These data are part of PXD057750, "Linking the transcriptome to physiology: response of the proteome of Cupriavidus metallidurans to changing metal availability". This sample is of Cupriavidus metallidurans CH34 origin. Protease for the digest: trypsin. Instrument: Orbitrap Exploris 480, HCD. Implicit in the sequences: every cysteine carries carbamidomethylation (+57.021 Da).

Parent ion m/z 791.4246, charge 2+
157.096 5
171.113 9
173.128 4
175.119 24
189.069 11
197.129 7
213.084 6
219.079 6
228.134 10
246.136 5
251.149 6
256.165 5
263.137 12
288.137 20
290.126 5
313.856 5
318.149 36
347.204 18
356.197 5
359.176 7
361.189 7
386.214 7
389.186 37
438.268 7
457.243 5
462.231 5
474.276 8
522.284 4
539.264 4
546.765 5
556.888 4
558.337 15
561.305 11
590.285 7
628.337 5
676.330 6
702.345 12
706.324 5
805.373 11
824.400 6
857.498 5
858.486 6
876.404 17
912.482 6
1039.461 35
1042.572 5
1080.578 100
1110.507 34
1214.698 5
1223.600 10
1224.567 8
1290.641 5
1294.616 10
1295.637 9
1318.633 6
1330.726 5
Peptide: GLM[+15.9949]AIPAPAADLAAQR [good]
Modified residues: oxidation on M3 | Formula: C68H116N20O21S | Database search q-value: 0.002 | From protein: Pyridoxal phosphate homeostasis protein (yggS, Q1LJ66) | Protein's organism: Cupriavidus metallidurans | Observed mass: 1580.835 Da
Peak labels:
  171.11 b2
  175.12 y1
  256.17 int. LAA
  318.15 b3
  361.19 a4
  389.19 b4
  558.34 y5
  912.48 y9
  1080.58 y11
Probably co-isolated: MGVALAYAEDVDTAR [z=2] - b2 189.07, b3 288.14, y3 347.20, b4 359.18, y4 462.23, y6 676.33, y7 805.37, y8 876.40, y10 1110.51